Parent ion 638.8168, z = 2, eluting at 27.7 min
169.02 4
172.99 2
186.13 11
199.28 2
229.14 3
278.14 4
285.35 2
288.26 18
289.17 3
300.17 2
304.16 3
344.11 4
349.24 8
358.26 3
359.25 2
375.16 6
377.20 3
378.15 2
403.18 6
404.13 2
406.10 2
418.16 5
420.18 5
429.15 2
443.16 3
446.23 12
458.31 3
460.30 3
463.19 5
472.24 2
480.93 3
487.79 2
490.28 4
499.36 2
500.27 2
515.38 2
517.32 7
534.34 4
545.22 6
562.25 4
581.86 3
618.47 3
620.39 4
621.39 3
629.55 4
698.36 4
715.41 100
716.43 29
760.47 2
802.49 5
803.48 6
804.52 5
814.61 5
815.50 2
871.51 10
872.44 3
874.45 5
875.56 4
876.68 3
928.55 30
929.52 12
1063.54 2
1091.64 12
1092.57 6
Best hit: ANYGGVPQSDLR
Estimated confidence: firm
Modified residues: none
Monoisotopic mass: 1275.6208 Da
Precursor mass error: -1.3 ppm
Matched intensity: 70%
Bond coverage: 9 of 11
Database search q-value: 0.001
Measured neutral mass: 1275.619 Da
Specificity: one end was not made by the enzyme
Order taken from the database: A1-N2, L11-R12
Labelled peaks:
- b2-NH3, 169.02
- b2, 186.13
- y2, 288.26
- b3, 349.24
- y6^2, 358.26
- y3, 403.18
- y3 iso1, 404.13
- b5-NH3, 446.23
- b5, 463.19
- y4, 490.28
- a6, 534.34
- b6-NH3, 545.22
- b6, 562.25
- y5, 618.47
- y6-NH3, 698.36
- y6, 715.41
- y6 iso1, 716.43
- y8, 871.51
- y8 iso1, 872.44
- b9, 874.45
- y9, 928.55
- y9 iso1, 929.52
- y10, 1091.64
- y10 iso1, 1092.57

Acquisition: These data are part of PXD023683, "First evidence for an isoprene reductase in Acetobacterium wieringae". Experimental condition: organism: enrichment culture (Acetobacterium wieringae and Comamonas sp.); material: cells; medium: H2/bicarbonate minimal medium; treatment: isoprene; time: 10 days. Enzyme: trypsin. Fragmentation by HCD; spectra measured on Orbitrap Fusion Lumos. Expect fragment mass errors of up to 0.5 m/z.